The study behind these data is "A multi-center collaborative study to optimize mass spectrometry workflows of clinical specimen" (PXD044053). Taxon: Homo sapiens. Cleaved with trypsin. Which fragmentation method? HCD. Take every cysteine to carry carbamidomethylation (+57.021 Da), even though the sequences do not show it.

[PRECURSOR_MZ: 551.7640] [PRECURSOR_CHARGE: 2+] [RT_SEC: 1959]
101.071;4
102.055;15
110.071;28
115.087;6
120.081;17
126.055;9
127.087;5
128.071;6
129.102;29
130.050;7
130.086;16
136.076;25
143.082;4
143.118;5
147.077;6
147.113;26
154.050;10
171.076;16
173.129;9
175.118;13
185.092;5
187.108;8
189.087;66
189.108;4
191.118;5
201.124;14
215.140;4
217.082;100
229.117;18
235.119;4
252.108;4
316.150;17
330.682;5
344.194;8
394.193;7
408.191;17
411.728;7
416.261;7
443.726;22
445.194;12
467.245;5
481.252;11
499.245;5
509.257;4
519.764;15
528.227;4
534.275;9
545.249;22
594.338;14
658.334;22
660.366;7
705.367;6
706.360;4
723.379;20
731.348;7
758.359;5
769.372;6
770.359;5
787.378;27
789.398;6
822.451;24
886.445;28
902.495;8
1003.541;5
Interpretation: SEVELHNM(+15.99)K
Match probability: 0.99
Other candidates: -
Mods: oxidation on M8; Precursor error: +0.9 ppm; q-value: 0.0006; From protein: Dystroglycan 1 (DAG1, Q14118); Position in protein: 218-226; Observed mass: 1101.513 Da; Residues the ladder does not order: S1-E2, N7-M8
Labelled peaks:
147.113,y1
408.191,y3
545.249,y4
658.334,y5
787.378,y6
394.193,y6 2+
886.445,y7
443.726,y7 2+
217.082,b2
316.150,b3
445.194,b4
129.102,y1-H2O
130.086,y1-NH3
344.194,y3-CH4SO
481.252,y4-CH4SO
528.227,y4-NH3
594.338,y5-CH4SO
723.379,y6-CH4SO
769.372,y6-H2O
822.451,y7-CH4SO
411.728,y7-CH4SO 2+
499.245,y8-H2O 2+
189.087,a2
519.764,prec-CH4SO 2+
201.124,EV-CO internal
229.117,EV internal
252.108,HN internal
102.055,Imm-E
110.071,Imm-H